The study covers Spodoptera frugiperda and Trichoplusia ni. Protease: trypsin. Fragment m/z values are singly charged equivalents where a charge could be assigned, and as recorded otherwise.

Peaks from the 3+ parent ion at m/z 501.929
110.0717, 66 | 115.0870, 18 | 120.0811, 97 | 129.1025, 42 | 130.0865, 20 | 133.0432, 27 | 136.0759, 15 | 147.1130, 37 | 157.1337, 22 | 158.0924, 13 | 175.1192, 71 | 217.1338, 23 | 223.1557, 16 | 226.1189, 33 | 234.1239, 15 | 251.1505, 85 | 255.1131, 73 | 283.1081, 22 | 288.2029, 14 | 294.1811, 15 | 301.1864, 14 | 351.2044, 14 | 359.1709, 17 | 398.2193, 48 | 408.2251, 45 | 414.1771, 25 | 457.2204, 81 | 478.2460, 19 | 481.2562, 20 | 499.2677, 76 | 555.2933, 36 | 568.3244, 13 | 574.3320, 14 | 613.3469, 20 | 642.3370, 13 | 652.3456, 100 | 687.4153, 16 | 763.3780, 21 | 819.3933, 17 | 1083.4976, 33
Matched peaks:
147.1130	y1 +K
294.1811	y2 +F
351.2044	y3 +G
408.2251	y4 +G
555.2933	y5 +F
652.3456	y6 +P
251.1505	b2 +LH
398.2193	b3 +F
499.2677	b4 +T
129.1025	y1-H2O
130.0865	y1-NH3
763.3780	y7-NH3
481.2562	b4-H2O
223.1557	a2
226.1189	int. PQ
359.1709	int. PFGG
110.0717	H immonium
120.0811	F immonium
Candidate: LHFTPQQPFGGFK
How sure: 99%
Next best: none found
Molecular formula: C73H102N18O17
Theoretical neutral mass: 1502.7670 Da
Share of listed intensity explained: 58%
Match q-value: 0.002
Neutral mass: 1502.765 Da
Stretches of unproven order: L1-H2, P5-Q7